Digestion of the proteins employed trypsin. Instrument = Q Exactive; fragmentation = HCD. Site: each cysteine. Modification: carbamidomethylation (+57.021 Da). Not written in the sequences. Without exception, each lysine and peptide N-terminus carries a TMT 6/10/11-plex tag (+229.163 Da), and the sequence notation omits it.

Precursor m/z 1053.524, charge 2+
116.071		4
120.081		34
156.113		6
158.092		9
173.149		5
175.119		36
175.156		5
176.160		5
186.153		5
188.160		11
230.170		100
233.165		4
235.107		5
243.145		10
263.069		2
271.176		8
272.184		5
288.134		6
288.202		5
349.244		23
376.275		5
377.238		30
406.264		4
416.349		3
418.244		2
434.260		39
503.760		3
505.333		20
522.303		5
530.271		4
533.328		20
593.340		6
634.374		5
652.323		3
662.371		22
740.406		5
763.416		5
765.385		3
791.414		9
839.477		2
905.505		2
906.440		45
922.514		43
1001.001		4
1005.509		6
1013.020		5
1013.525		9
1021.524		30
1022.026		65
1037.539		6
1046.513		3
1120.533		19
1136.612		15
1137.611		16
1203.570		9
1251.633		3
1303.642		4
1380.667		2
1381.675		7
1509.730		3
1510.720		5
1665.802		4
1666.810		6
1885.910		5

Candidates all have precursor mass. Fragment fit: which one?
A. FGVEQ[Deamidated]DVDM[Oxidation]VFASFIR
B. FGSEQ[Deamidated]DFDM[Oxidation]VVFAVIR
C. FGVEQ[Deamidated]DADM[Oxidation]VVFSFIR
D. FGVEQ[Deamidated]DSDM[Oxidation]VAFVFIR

FGVEQ[Deamidated]DVDM[Oxidation]VFASFIR, choice A. The b and y ions that match come to 14 for A, 4 for B, 9 for C and 8 for D.

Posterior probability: 0.99
Interpreted peaks: 230.170 cleaved tag, 1022.026 parent-CH4SO++ isotope, 906.440 b6+, 922.514 y8-CH4SO+, 434.260 b2+, 175.119 y1+, 120.081 Imm-F, 377.238 b1+, 1021.524 parent-CH4SO++, 349.244 a1+, 662.371 b4+, 533.328 b3+, 505.333 a3+, 1120.533 b8+, 1137.611 y10-CH4SO+ isotope, 1136.612 y10-CH4SO+, 791.414 b5+, 1203.570 b9-CH4SO+, 158.092 y1-NH3+, 271.176 y2-NH3+, 1005.509 b7+, 1037.539 y9-CH4SO+, 1666.810 y15-CH4SO+ isotope, 593.340 y5+, 634.374 a4+, 740.406 y6+, 288.202 y2+, 763.416 a5+, 235.107 internal-SF, 522.303 y4+, 1665.802 y15-CH4SO+, 406.264 a2+, 1509.730 y13-CH4SO+, 1251.633 y11-CH4SO+, 263.069 internal-DM[Oxidation], 839.477 y7+, 418.244 y3-NH3+